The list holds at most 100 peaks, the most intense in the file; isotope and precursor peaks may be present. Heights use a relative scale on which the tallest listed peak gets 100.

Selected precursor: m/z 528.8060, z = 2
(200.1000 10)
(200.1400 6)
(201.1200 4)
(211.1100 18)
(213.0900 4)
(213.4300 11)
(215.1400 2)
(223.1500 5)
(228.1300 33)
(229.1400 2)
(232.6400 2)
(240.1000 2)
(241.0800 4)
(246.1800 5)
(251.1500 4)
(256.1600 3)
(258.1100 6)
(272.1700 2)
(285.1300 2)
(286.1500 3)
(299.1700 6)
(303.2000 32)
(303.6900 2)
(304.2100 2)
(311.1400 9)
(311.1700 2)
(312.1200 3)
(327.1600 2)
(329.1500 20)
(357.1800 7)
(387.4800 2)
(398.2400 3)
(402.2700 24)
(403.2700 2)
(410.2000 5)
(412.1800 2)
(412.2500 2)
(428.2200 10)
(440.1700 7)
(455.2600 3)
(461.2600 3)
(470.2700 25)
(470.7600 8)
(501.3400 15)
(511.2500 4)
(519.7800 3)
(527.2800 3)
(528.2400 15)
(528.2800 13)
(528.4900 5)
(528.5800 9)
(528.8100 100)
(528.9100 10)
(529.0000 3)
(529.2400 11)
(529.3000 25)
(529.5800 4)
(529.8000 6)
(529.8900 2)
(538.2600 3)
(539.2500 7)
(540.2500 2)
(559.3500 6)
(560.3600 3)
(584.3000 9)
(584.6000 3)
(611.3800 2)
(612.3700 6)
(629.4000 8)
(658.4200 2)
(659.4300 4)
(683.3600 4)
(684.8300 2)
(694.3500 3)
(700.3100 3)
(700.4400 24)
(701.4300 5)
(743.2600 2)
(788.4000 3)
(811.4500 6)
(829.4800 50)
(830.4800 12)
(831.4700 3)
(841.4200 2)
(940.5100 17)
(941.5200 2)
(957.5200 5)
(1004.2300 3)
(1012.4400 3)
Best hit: VQEAQVVGVK [99%]
PTMs: none | Monoisotopic mass: 1055.5975 Da | Matched intensity: 60% | Measured neutral mass: 1055.597 Da | Peptide ends: one end was not made by the enzyme | Order taken from the database: V9-K10
Fragment assignments: 200.1400 a2, 211.1100 b2-NH3, 228.1300 b2, 240.1000 QE-H2O internal, 246.1800 y2, 258.1100 QE internal, 299.1700 AQV internal, 303.2000 y3, 357.1800 b3, 398.2400 AQVV internal, 402.2700 y4, 403.2700 y4 iso1, 410.2000 b4-H2O, 428.2200 b4, 470.2700 y9-H2O++, 470.7600 y9-NH3++, 501.3400 y5, 528.8100 parent++, 538.2600 b5-H2O, 539.2500 b5-NH3, 540.2500 b5-NH3 iso1, 612.3700 y6-NH3, 629.4000 y6, 700.4400 y7, 829.4800 y8, 830.4800 y8 iso1, 940.5100 y9-NH3, 941.5200 y9-NH3 iso1, 957.5200 y9

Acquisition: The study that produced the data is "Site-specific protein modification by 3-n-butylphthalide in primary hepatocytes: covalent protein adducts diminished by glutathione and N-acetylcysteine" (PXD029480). The sample is from Rattus norvegicus. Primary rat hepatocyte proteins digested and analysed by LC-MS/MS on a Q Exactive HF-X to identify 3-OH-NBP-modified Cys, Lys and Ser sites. Proteins were cut into peptides with trypsin. Instrument: Q Exactive HF-X.